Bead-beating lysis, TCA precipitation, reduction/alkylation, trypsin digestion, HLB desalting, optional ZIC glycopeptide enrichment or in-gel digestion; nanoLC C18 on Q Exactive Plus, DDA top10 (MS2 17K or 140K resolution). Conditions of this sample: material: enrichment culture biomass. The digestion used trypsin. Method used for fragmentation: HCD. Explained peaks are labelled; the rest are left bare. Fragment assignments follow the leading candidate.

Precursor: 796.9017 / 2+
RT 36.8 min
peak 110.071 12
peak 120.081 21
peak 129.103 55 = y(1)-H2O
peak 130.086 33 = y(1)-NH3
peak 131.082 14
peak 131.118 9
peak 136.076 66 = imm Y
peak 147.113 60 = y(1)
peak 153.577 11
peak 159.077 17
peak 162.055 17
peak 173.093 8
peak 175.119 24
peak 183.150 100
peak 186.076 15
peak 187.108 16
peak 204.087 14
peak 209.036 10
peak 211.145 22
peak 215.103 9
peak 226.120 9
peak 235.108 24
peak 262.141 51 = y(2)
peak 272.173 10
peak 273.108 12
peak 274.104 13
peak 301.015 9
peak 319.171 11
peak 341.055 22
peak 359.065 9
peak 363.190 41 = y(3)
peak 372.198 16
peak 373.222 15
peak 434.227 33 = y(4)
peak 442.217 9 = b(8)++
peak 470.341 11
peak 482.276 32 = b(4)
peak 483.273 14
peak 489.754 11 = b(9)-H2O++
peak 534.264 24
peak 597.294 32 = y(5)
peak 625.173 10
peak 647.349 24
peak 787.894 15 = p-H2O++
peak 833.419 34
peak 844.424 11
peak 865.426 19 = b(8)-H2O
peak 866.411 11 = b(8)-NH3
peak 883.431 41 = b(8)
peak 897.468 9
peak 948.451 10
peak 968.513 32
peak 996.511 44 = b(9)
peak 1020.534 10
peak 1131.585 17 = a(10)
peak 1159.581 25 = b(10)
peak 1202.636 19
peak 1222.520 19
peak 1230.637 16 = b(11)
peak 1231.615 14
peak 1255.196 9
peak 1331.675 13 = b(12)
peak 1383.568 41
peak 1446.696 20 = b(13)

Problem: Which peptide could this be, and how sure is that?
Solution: RLPDENGTIYATDK
Probability correct: 99%

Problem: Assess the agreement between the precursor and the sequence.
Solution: Calculation gives m/z 796.8994, hence an error of +2.9 ppm.

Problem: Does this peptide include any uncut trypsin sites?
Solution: 1, namely after R1.